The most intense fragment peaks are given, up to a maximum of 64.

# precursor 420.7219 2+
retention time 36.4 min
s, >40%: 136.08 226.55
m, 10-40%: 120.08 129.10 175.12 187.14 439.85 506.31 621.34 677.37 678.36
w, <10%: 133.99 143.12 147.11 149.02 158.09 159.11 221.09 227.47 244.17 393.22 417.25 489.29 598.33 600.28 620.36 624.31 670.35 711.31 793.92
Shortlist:
1. YGNLAFR, 0.99
Formula: C39H57N11O10
Precursor mass error: +0.3 ppm
Bond coverage: 5 of 6
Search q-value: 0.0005
Observed mass: 839.429 Da
Ions assigned:
120.08 → F immonium
136.08 → Y immonium
158.09 → y1-NH3
175.12 → y1
221.09 → b2
393.22 → y3
489.29 → y4-NH3
506.31 → y4
620.36 → y5
677.37 → y6

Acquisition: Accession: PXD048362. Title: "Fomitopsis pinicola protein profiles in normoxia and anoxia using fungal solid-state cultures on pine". The sample was obtained from Fomitopsis pinicola. The protease used was trypsin. MS used: Orbitrap Exploris 480.